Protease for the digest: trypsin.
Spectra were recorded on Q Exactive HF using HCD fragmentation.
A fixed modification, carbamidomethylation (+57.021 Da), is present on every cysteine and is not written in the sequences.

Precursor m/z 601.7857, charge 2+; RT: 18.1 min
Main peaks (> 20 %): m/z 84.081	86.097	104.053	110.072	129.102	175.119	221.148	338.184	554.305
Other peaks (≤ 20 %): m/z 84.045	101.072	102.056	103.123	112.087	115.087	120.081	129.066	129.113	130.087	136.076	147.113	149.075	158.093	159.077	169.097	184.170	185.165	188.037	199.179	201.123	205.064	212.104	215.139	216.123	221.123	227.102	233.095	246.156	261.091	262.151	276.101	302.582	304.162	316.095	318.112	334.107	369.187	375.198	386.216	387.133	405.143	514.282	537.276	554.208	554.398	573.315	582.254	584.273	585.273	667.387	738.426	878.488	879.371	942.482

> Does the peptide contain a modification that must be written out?
Yes. To be listed: oxidation on M4.

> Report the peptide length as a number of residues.
11 residues long.

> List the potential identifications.
  MEGM[Oxidation]ALPAPNR (almost certain, 99%)

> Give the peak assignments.
84.045 -> imm E-18, 86.097 -> imm L/I, 102.056 -> imm E, 104.053 -> imm M, 112.087 -> imm R-17, 129.113 -> imm R, 158.093 -> y1-17, 175.119 -> y1, 233.095 -> a2, 261.091 -> b2, 276.101 -> internal-GM[Oxidation]A, 316.095 -> internal-EGM[Oxidation]-18, 318.112 -> b3, 334.107 -> internal-EGM[Oxidation], 369.187 -> y3-17, 386.216 -> y3, 405.143 -> internal-EGM[Oxidation]A, 537.276 -> y5-17, 554.305 -> y5, 585.273 -> b6-64, 667.387 -> y6, 738.426 -> y7, 878.488 -> y9-64, 942.482 -> y9